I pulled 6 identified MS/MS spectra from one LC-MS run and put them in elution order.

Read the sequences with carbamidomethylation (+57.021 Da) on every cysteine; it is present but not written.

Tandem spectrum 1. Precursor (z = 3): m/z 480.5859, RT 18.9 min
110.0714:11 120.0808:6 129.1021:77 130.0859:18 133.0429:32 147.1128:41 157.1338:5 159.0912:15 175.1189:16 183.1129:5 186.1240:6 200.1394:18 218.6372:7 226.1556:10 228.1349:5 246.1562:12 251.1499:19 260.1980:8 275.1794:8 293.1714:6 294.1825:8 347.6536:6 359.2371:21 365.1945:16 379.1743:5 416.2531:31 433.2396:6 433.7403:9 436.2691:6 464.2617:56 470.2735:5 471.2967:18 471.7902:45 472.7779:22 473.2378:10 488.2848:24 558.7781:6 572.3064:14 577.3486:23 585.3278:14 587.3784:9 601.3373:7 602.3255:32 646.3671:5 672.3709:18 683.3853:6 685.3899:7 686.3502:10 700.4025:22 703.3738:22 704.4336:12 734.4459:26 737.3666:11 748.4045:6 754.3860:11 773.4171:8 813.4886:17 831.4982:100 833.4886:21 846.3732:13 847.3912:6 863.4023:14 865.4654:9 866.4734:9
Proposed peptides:
- LHNVICTNELAR (very high)
Chemical formula: C60H102N20O19S; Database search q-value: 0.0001; Measured neutral mass: 1438.736 Da
Ions assigned:
110.0714 11 immonium H
120.0808 6 none
129.1021 77 none
130.0859 18 none
133.0429 32 immonium C(cam)
147.1128 41 none
157.1338 5 none
159.0912 15 none
175.1189 16 y(1)
183.1129 5 none
186.1240 6 none
200.1394 18 none
218.6372 7 none
226.1556 10 none
228.1349 5 none
246.1562 12 y(2)
251.1499 19 b(2)
260.1980 8 none
275.1794 8 none
293.1714 6 none
294.1825 8 none
347.6536 6 none
359.2371 21 y(3)
365.1945 16 b(3)
379.1743 5 none
416.2531 31 none
433.2396 6 none
433.7403 9 none
436.2691 6 a(4)
464.2617 56 b(4)
470.2735 5 y(4)-H2O
471.2967 18 none
471.7902 45 none
472.7779 22 none
473.2378 10 none
488.2848 24 y(4)
558.7781 6 none
572.3064 14 none
577.3486 23 b(5)
585.3278 14 none
587.3784 9 none
601.3373 7 none
602.3255 32 y(5)
646.3671 5 none
672.3709 18 none
683.3853 6 none
685.3899 7 none
686.3502 10 y(6)-NH3
700.4025 22 none
703.3738 22 y(6)
704.4336 12 none
734.4459 26 none
737.3666 11 none
748.4045 6 none
754.3860 11 none
773.4171 8 none
813.4886 17 none
831.4982 100 none
833.4886 21 none
846.3732 13 y(7)-NH3
847.3912 6 none
863.4023 14 y(7)
865.4654 9 none
866.4734 9 none
Probably co-isolated: KPFVEVIK (2+, m/z 480.30): y(1) 147.1128, b(2) 226.1556, y(2) 260.1980, y(5) 587.3784, b(5) 601.3373, b(6) 700.4025, y(6) 734.4459, b(7) 813.4886, y(7) 831.4982

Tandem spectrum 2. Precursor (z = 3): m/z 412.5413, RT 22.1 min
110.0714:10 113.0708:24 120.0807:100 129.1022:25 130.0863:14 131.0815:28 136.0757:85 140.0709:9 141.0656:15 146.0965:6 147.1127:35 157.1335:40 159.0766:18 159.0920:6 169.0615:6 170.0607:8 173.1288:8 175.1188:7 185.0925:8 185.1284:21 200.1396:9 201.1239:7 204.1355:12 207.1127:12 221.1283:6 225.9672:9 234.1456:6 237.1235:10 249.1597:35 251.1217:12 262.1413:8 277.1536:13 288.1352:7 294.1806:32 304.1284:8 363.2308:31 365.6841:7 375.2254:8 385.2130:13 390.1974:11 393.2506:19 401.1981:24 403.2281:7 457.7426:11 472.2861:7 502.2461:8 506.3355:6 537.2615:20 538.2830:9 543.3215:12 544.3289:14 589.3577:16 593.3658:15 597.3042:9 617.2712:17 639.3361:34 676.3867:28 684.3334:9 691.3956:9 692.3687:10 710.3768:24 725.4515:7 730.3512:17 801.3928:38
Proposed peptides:
- GTYLALDHMSK (very high)
Chemical formula: C54H86N14O17S; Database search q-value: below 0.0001; Measured neutral mass: 1234.602 Da
Ions assigned:
110.0714 10 immonium H
113.0708 24 none
120.0807 100 none
129.1022 25 y(1)-H2O
130.0863 14 y(1)-NH3
131.0815 28 a(2)
136.0757 85 immonium Y
140.0709 9 none
141.0656 15 b(2)-H2O
146.0965 6 none
147.1127 35 y(1)
157.1335 40 none
159.0766 18 b(2)
159.0920 6 none
169.0615 6 none
170.0607 8 none
173.1288 8 none
175.1188 7 none
185.0925 8 none
185.1284 21 none
200.1396 9 none
201.1239 7 none
204.1355 12 none
207.1127 12 none
221.1283 6 none
225.9672 9 none
234.1456 6 y(2)
237.1235 10 none
249.1597 35 none
251.1217 12 none
262.1413 8 none
277.1536 13 none
288.1352 7 none
294.1806 32 none
304.1284 8 b(3)-H2O
363.2308 31 none
365.6841 7 y(6)²⁺
375.2254 8 none
385.2130 13 none
390.1974 11 none
393.2506 19 none
401.1981 24 y(7)²⁺
403.2281 7 none
457.7426 11 y(8)²⁺
472.2861 7 none
502.2461 8 y(4)
506.3355 6 none
537.2615 20 none
538.2830 9 none
543.3215 12 none
544.3289 14 none
589.3577 16 none
593.3658 15 none
597.3042 9 none
617.2712 17 y(5)
639.3361 34 none
676.3867 28 none
684.3334 9 none
691.3956 9 none
692.3687 10 none
710.3768 24 none
725.4515 7 none
730.3512 17 y(6)
801.3928 38 y(7)

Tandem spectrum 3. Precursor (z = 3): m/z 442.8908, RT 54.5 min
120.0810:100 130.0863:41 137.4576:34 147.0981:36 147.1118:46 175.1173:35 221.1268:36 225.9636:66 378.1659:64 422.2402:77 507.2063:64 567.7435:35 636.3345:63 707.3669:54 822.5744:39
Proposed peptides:
- TFEEIADVFQK (very high)
Chemical formula: C61H91N13O20; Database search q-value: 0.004; Measured neutral mass: 1325.651 Da
Ions assigned:
120.0810 100 immonium F
130.0863 41 y(1)-NH3
137.4576 34 none
147.0981 36 none
147.1118 46 y(1)
175.1173 35 none
221.1268 36 a(2)
225.9636 66 none
378.1659 64 b(3)
422.2402 77 y(3)
507.2063 64 b(4)
567.7435 35 none
636.3345 63 y(5)
707.3669 54 y(6)
822.5744 39 none

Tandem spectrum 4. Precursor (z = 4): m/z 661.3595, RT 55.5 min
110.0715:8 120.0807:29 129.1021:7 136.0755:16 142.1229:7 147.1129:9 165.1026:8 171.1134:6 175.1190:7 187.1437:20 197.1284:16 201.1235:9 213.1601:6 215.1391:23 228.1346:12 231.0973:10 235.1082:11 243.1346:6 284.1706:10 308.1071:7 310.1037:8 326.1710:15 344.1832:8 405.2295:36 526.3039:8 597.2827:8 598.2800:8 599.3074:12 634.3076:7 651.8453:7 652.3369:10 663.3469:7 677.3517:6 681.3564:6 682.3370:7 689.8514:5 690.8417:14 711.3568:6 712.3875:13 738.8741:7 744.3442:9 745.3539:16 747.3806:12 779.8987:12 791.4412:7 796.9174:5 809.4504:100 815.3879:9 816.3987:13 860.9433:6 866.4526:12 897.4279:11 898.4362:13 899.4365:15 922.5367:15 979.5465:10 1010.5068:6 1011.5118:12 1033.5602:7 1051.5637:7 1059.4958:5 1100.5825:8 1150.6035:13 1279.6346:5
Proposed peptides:
- ITEVNENSSVHGLIVQLPLDSIHK (very high)
Chemical formula: C116H192N32O38; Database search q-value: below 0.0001; Measured neutral mass: 2641.409 Da
Ions assigned:
110.0715 8 immonium H
120.0807 29 none
129.1021 7 y(1)-H2O
136.0755 16 none
142.1229 7 none
147.1129 9 y(1)
165.1026 8 none
171.1134 6 int(GL)
175.1190 7 none
187.1437 20 a(2)
197.1284 16 b(2)-H2O
201.1235 9 int(SI)
213.1601 6 int(IV)
215.1391 23 b(2)
228.1346 12 int(VQ)
231.0973 10 int(TE)
235.1082 11 none
243.1346 6 none
284.1706 10 y(2)
308.1071 7 none
310.1037 8 none
326.1710 15 b(3)-H2O
344.1832 8 b(3)
405.2295 36 y(7)²⁺
526.3039 8 none
597.2827 8 b(11)-NH3²⁺
598.2800 8 none
599.3074 12 y(5)
634.3076 7 b(12)²⁺
651.8453 7 none
652.3369 10 none
663.3469 7 int(PLDSIH)
677.3517 6 none
681.3564 6 none
682.3370 7 b(13)-NH3²⁺
689.8514 5 none
690.8417 14 b(13)²⁺
711.3568 6 none
712.3875 13 y(6)
738.8741 7 b(14)-NH3²⁺
744.3442 9 none
745.3539 16 none
747.3806 12 b(14)²⁺
779.8987 12 none
791.4412 7 y(7)-H2O
796.9174 5 b(15)²⁺
809.4504 100 y(7)
815.3879 9 none
816.3987 13 none
860.9433 6 b(16)²⁺
866.4526 12 none
897.4279 11 none
898.4362 13 none
899.4365 15 none
922.5367 15 y(8)
979.5465 10 none
1010.5068 6 none
1011.5118 12 none
1033.5602 7 y(9)-NH3
1051.5637 7 none
1059.4958 5 none
1100.5825 8 y(20)²⁺
1150.6035 13 none
1279.6346 5 none

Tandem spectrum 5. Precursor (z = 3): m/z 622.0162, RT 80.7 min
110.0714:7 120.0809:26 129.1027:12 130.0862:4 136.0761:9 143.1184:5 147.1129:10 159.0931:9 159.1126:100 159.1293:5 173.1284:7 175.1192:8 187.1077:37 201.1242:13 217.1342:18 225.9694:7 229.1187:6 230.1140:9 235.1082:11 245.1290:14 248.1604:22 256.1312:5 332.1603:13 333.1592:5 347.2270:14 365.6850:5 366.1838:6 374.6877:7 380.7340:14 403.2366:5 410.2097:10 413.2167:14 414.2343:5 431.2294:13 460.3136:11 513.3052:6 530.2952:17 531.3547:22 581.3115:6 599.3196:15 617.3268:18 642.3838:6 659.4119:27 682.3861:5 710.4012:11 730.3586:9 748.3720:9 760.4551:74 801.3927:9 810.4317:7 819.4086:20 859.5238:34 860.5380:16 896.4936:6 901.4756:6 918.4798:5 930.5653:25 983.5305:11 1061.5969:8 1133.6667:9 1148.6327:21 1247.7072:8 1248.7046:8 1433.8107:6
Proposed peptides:
- SVPFSVVSMAVTQALVTK (very high)
Chemical formula: C84H142N20O25S; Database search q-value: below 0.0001; Measured neutral mass: 1863.027 Da
Ions assigned:
110.0714 7 none
120.0809 26 immonium F
129.1027 12 y(1)-H2O
130.0862 4 y(1)-NH3
136.0761 9 none
143.1184 5 none
147.1129 10 y(1)
159.0931 9 none
159.1126 100 a(2)
159.1293 5 none
173.1284 7 int(VT-CO)
175.1192 8 none
187.1077 37 b(2)
201.1242 13 int(VT)
217.1342 18 int(PF-CO)
225.9694 7 none
229.1187 6 none
230.1140 9 int(TQ)
235.1082 11 int(FS)
245.1290 14 int(PF)
248.1604 22 y(2)
256.1312 5 none
332.1603 13 int(PFS)
333.1592 5 none
347.2270 14 y(3)
365.6850 5 none
366.1838 6 none
374.6877 7 none
380.7340 14 y(7)²⁺
403.2366 5 a(4)
410.2097 10 none
413.2167 14 b(4)-H2O
414.2343 5 int(TQAL)
431.2294 13 b(4)
460.3136 11 y(4)
513.3052 6 none
530.2952 17 int(PFSVV)
531.3547 22 y(5)
581.3115 6 none
599.3196 15 b(6)-H2O
617.3268 18 b(6)
642.3838 6 y(6)-NH3
659.4119 27 y(6)
682.3861 5 none
710.4012 11 none
730.3586 9 none
748.3720 9 none
760.4551 74 y(7)
801.3927 9 none
810.4317 7 none
819.4086 20 none
859.5238 34 y(8)
860.5380 16 none
896.4936 6 none
901.4756 6 none
918.4798 5 none
930.5653 25 y(9)
983.5305 11 none
1061.5969 8 y(10)
1133.6667 9 none
1148.6327 21 y(11)
1247.7072 8 y(12)
1248.7046 8 y(12) isotope
1433.8107 6 y(14)

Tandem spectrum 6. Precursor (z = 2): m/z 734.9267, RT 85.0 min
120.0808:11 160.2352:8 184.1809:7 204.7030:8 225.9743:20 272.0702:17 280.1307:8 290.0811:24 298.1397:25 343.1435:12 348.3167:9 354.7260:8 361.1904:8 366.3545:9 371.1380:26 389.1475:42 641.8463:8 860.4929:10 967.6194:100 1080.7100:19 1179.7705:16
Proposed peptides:
- ECVLPAVVLDLLK (high)
Chemical formula: C67H117N15O19S; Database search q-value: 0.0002; Measured neutral mass: 1467.839 Da
Ions assigned:
120.0808 11 none
160.2352 8 none
184.1809 7 none
204.7030 8 none
225.9743 20 none
272.0702 17 b(2)-H2O
280.1307 8 none
290.0811 24 b(2)
298.1397 25 none
343.1435 12 none
348.3167 9 none
354.7260 8 none
361.1904 8 none
366.3545 9 none
371.1380 26 b(3)-H2O
389.1475 42 b(3)
641.8463 8 none
860.4929 10 none
967.6194 100 y(9)
1080.7100 19 y(10)
1179.7705 16 y(11)

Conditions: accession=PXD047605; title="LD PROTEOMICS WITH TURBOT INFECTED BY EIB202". The sample was taken from Scophthalmus maximus. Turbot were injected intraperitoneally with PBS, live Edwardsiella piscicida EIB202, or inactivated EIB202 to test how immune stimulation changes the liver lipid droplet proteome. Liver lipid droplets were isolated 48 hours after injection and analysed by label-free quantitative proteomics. The sample: material: liver lipid droplets; time: 48 hours post-injection; treatment: PBS injection (control). The proteins had been digested by trypsin. The mass spectrometer used was Q Exactive HF, with HCD as the fragmentation method.